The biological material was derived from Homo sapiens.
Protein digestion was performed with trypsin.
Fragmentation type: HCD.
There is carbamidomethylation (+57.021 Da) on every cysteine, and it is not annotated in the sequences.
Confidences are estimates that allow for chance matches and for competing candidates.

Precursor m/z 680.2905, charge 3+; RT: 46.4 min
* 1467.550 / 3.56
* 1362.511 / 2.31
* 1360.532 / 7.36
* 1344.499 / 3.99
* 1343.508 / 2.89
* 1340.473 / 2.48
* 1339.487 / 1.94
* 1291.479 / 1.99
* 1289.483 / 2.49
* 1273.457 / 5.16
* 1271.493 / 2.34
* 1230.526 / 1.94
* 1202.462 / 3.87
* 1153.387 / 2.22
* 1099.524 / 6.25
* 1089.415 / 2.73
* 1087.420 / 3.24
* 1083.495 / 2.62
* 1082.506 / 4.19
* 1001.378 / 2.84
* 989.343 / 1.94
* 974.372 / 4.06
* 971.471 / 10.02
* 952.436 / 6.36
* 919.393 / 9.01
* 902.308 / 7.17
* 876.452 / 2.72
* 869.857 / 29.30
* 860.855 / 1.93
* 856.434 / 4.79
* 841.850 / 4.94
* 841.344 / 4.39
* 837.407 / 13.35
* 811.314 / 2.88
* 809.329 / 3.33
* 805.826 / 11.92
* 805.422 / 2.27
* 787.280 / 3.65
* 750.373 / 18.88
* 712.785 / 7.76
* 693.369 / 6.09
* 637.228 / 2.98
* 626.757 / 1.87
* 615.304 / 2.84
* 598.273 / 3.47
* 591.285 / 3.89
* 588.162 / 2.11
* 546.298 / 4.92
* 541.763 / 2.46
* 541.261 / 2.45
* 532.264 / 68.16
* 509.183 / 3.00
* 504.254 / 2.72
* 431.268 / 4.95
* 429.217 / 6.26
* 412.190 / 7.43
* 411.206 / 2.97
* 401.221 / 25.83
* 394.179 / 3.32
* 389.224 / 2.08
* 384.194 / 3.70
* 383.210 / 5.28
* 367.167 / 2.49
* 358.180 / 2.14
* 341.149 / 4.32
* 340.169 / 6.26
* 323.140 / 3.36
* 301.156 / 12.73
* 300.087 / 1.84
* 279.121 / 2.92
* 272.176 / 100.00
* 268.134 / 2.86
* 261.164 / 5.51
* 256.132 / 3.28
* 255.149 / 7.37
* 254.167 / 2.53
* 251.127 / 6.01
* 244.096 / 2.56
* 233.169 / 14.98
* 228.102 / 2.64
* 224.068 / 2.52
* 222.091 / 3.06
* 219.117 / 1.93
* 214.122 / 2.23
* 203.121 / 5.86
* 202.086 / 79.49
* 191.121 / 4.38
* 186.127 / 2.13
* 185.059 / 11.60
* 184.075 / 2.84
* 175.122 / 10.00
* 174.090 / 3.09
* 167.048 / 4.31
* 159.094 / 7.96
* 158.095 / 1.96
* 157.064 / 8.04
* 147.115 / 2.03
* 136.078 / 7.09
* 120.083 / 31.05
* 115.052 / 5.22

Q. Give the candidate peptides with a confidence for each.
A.
1. SNVGAWGDYDHSAFMEPR: 98%

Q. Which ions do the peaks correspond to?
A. 120.083: imm. F; 136.078: imm. Y; 158.095: y1-NH3+; 159.094: imm. W; 174.090: a2+; 175.122: y1+; 184.075: b2-H2O+; 185.059: b2-NH3+; 186.127: int(NV-CO); 191.121: int(AF-CO); 202.086: b2+; 214.122: int(NV); 219.117: int(AF); 251.127: int(FM-CO); 254.167: y2-H2O+; 255.149: y2-NH3+; 272.176: y2+; 279.121: int(FM); 301.156: b3+; 340.169: y5++; 341.149: b4-NH3+; 358.180: b4+; 383.210: y3-H2O+; 384.194: y3-NH3+; 401.221: y3+; 411.206: b5-H2O+; 412.190: b5-NH3+; 429.217: b5+; 532.264: y4+; 598.273: b6-NH3+; 615.304: b6+; 750.373: y6+; 837.407: y7+